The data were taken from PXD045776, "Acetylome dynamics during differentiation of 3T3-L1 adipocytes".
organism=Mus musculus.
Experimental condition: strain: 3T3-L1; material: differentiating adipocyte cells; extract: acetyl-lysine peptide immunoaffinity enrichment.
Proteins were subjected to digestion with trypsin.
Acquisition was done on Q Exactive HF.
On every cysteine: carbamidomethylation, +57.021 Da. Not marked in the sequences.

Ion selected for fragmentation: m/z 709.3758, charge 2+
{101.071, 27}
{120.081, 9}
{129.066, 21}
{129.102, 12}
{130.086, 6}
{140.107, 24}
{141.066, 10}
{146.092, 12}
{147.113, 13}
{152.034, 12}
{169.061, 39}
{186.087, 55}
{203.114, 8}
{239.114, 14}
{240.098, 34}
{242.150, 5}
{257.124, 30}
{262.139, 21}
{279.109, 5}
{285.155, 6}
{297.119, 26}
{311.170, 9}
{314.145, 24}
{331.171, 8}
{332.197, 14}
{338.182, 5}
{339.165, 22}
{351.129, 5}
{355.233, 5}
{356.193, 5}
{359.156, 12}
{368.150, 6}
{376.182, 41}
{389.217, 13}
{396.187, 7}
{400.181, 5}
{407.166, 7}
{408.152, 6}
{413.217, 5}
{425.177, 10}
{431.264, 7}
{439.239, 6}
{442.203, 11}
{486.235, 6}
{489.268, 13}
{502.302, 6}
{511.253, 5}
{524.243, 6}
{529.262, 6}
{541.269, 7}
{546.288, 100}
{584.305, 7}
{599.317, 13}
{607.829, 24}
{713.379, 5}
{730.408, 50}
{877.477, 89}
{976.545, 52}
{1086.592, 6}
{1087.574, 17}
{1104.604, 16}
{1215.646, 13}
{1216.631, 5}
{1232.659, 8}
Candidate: GQQQVFK(prop)GLNDK, 90%
Modified residues: propionylation on K7
Bond coverage: 10 of 11
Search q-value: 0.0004
Protein match: Trifunctional enzyme subunit alpha, mitochondrial (Hadha, Q8BMS1)
Protein positions: 400-411
Observed mass: 1416.737 Da
Order not fixed by the main ion series: G1-Q2
Peak labels:
imm. Q: 101.071
imm. F: 120.081
y(1)-H2O: 129.102
y(1)-NH3: 130.086
y(1): 147.113
b(2)-NH3: 169.061
b(2): 186.087
internal K(prop)G: 242.150
internal QQ: 257.124
y(2): 262.139
internal GLN: 285.155
b(3)-NH3: 297.119
b(3): 314.145
internal FK(prop): 332.197
internal K(prop)GL: 355.233
internal QQV: 356.193
y(3)-NH3: 359.156
y(3): 376.182
internal FK(prop)G: 389.217
internal GLND: 400.181
b(4)-NH3: 425.177
internal VFK(prop): 431.264
y(7)++: 439.239
b(4): 442.203
y(4): 489.268
internal FK(prop)GL: 502.302
b(5)-NH3: 524.243
y(5)-NH3: 529.262
b(5): 541.269
y(5): 546.288
y(10)-H2O++: 607.829
y(6)-NH3: 713.379
y(6): 730.408
y(7): 877.477
y(8): 976.545
y(9)-H2O: 1086.592
y(9)-NH3: 1087.574
y(9): 1104.604
y(10): 1232.659